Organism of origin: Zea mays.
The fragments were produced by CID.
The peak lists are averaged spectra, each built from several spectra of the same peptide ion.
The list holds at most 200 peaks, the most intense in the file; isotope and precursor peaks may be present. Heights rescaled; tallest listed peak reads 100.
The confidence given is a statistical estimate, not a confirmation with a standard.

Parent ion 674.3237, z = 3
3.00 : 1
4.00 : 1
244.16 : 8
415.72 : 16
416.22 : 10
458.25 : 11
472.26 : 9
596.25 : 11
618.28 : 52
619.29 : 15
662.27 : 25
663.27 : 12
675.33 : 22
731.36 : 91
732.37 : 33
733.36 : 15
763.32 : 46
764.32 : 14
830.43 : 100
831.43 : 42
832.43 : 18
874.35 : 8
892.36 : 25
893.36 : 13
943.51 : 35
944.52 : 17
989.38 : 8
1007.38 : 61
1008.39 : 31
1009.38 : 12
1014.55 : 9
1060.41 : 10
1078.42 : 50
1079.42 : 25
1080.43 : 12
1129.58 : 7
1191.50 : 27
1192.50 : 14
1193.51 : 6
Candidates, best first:
1. KDTIC(+57.02)IVLADETC(+57.02)EEPK 99%
Chemical formula: C84H141N21O32S2; Intensity explained: 98%; Order not fixed by the main ion series: K1-I4, C13-E15, P16-K17
Matched peaks: 244.16 (y2) | 415.72 (b7(2+)) | 416.22 (b7(2+) iso1) | 458.25 (b4) | 472.26 (b8(2+)) | 596.25 (y10(2+)) | 618.28 (b5) | 619.29 (b5 iso1) | 662.27 (y5) | 663.27 (y5 iso1) | 731.36 (b6) | 732.37 (b6 iso1) | 733.36 (b6 iso2) | 763.32 (y6) | 764.32 (y6 iso1) | 830.43 (b7) | 831.43 (b7 iso1) | 832.43 (b7 iso2) | 874.35 (y7-H2O) | 892.36 (y7) | 893.36 (y7 iso1) | 943.51 (b8) | 944.52 (b8 iso1) | 989.38 (y8-H2O) | 1007.38 (y8) | 1008.39 (y8 iso1) | 1009.38 (y8 iso2) | 1014.55 (b9) | 1060.41 (y9-H2O) | 1078.42 (y9) | 1079.42 (y9 iso1) | 1080.43 (y9 iso2) | 1129.58 (b10) | 1191.50 (y10) | 1192.50 (y10 iso1) | 1193.51 (y10 iso2)